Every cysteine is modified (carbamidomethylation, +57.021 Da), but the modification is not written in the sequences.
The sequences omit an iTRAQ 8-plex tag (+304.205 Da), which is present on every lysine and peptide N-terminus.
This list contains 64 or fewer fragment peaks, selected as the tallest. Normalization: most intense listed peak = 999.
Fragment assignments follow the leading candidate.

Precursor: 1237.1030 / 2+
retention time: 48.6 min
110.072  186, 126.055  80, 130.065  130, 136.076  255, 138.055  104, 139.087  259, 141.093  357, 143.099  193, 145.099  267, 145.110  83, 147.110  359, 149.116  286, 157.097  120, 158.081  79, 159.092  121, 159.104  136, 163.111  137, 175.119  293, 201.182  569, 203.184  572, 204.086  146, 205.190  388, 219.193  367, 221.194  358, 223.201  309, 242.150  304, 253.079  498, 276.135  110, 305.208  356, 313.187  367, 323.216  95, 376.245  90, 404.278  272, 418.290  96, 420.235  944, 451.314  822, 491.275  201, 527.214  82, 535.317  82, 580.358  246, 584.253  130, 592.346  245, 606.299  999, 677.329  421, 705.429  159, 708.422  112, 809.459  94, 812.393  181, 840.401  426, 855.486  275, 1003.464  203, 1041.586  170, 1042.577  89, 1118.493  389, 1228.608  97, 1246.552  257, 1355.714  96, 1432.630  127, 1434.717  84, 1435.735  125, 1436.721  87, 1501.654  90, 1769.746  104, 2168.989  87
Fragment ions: 451.314 is y(1)+ +K; 580.358 is y(2)+ +E; 708.422 is y(3)+ +Q; 855.486 is y(4)+ +F; 1041.586 is y(6)+ +SV; 1355.714 is y(8)+ +QW; 420.235 is b(1)+ +D; 491.275 is b(2)+ +A; 606.299 is b(3)+ +D; 677.329 is b(4)+ +A; 840.401 is b(5)+ +Y; 1003.464 is b(6)+ +Y; 1118.493 is b(7)+ +N[Deamidated]; 1246.552 is b(8)+ +Q; 1432.630 is b(9)+ +W; 1501.654 is b(10)-H2O+; 1228.608 is parent-NH3++; 136.076 is immonium Y; 159.092 is immonium W
Hits:
* DADAYYN[Deamidated]QWSVFQEK	0.99
Modified residues: deamidation on N7
Error: -5.8 ppm
Bond coverage: 13 of 14
Precursor neutral mass: 2472.191 Da
Order taken from the database: S10-V11

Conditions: The sample comes from Penaeus vannamei. The sample: material: hepatopancreas; treatment: white spot syndrome virus infection; time: 12 h post infection. Digested with trypsin. Instrument: Q Exactive HF.